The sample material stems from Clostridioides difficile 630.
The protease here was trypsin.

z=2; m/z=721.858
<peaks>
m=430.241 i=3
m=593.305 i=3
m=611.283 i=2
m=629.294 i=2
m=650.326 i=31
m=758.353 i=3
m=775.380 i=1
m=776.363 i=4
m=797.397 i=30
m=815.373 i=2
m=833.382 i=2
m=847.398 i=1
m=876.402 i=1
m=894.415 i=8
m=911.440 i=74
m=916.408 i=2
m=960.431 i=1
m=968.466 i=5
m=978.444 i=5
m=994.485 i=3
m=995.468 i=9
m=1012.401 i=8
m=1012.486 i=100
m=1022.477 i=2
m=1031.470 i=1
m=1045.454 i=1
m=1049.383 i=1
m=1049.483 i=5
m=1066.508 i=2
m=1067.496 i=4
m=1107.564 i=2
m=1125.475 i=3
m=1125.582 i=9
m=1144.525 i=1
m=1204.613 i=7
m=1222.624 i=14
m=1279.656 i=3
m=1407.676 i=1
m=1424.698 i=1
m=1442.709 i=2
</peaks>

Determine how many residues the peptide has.
The peptide has 13 residues.

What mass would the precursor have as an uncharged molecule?
The calculation (m/z − 1.00728) × 2 returns 1441.701 Da.

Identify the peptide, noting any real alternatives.
YGPLTNFGYAPSR - very strong

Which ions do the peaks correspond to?
y9: 1012.486
y8: 911.440
y6: 650.326
y7: 797.397
y11: 1222.624
b9-H2O: 995.468
y8-NH3: 894.415
y11-H2O: 1204.613
b7-NH3: 776.363
y12: 1279.656
y5: 593.305
y4: 430.241
b6-NH3: 629.294
y10-H2O: 1107.564
parent: 1442.709
b10-H2O: 1066.508
b8-NH3: 833.382
b7-H2O: 775.380

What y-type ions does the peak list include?
y4, y5, y6, y7, y8, y9, y11 and y12.

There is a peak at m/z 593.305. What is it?
The ion observed at m/z 593.305 is y5. It represents the last 5 residues (YAPSR), charge 1+.

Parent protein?
Spore coat peptide assembly protein CotJB 2 (cotJB2, Q181Y6), residues 58 to 70.